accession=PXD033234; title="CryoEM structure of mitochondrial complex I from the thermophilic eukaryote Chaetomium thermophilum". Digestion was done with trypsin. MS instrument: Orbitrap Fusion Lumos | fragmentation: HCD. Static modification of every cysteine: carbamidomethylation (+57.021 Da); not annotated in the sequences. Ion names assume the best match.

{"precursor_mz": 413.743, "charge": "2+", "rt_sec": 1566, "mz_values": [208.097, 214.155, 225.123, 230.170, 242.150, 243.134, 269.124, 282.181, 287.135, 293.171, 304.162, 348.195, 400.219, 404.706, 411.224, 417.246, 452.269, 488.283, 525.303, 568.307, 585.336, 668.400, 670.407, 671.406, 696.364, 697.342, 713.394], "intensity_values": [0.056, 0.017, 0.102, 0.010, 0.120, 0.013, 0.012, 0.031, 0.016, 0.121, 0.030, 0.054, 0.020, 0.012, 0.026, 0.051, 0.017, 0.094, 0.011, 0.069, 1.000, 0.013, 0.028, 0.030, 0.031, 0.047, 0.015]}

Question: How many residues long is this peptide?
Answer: Peptide length = 7 residues.

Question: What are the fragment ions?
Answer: 214.155 -> a2, 225.123 -> b2-17, 242.150 -> b2, 243.134 -> LE internal, 282.181 -> PAL internal, 287.135 -> y2-17, 293.171 -> y5^2+, 304.162 -> y2, 348.195 -> y6-18^2+, 400.219 -> y3-17, 411.224 -> PALE internal, 417.246 -> y3, 488.283 -> y4, 568.307 -> y5-17, 585.336 -> y5, 696.364 -> y6-17, 713.394 -> y6

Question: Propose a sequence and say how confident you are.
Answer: IQPALER
How sure: very strong, 99%
Next best: none close